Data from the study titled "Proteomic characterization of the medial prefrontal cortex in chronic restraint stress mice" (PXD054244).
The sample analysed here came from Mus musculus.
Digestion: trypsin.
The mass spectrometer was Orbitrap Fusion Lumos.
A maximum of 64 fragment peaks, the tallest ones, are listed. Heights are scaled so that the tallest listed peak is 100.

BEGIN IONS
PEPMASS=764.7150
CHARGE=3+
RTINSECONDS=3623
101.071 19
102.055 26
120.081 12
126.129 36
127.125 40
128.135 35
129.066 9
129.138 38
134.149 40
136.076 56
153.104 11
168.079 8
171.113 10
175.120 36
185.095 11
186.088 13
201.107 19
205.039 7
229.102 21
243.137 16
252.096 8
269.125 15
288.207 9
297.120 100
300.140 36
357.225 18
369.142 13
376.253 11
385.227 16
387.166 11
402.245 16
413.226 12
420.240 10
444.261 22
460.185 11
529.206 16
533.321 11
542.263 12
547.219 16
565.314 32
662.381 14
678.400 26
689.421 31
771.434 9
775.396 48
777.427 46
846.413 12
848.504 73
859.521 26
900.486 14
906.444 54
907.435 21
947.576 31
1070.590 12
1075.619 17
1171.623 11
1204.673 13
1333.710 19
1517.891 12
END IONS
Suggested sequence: QGQ[Ammonia-loss]YSPMAIEEQVAVIYAGVR
Match confidence: 0.35
Annotation: 297.120 is b(3) | 848.504 is y(8) | 136.076 is immonium Y | 175.120 is y(1) | 300.140 is internal PMA | 565.314 is y(5) | 947.576 is y(9) | 678.400 is y(6) | 102.055 is immonium E | 1333.710 is y(12) | 101.071 is a(1) | 1075.619 is y(10) | 529.206 is b(5)-H2O | 385.227 is y(4)-NH3 | 402.245 is y(4) | 547.219 is b(5) | 269.125 is a(3) | 1204.673 is y(11) | 186.088 is b(2) | 542.263 is internal PMAIE | 413.226 is internal PMAI | 460.185 is b(4) | 168.079 is b(2)-H2O